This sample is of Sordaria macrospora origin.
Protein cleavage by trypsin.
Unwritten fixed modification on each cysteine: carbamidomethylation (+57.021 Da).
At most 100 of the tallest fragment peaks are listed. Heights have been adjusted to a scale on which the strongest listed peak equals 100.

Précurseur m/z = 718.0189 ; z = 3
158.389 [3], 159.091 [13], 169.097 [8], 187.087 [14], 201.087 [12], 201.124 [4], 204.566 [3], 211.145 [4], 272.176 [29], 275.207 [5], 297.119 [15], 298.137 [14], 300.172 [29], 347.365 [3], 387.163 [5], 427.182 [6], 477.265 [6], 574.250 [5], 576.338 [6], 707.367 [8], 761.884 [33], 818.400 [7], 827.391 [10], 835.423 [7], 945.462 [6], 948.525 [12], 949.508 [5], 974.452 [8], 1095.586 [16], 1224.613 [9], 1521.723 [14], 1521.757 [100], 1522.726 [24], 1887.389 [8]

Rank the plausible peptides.
1. LWEAMPAEEFIQMVSDKK - 99%

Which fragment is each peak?
- y13, 1521.76
- b2, 300.17
- a2, 272.18
- y9, 1095.59
- int PAE, 298.14
- imm W, 159.09
- int EA, 201.09
- y8, 948.53
- y10, 1224.61
- y6, 707.37
- int PA, 169.10
- y7-NH3, 818.40
- y7, 835.42
- int PAEE, 427.18
- y4, 477.27
- y5, 576.34
- int PAEEF, 574.25
- y2, 275.21
- int WEA, 387.16

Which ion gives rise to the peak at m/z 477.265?
The peak at m/z 477.265 comes from y4, that is, the last 4 residues (SDKK), charge 1+.

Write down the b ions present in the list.
b2.

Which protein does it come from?
Scytalone dehydratase-like domain-containing protein (SMACR_02101, A0A8S8ZLP5), residues 57 to 74; number of other genes with the same peptide: 2.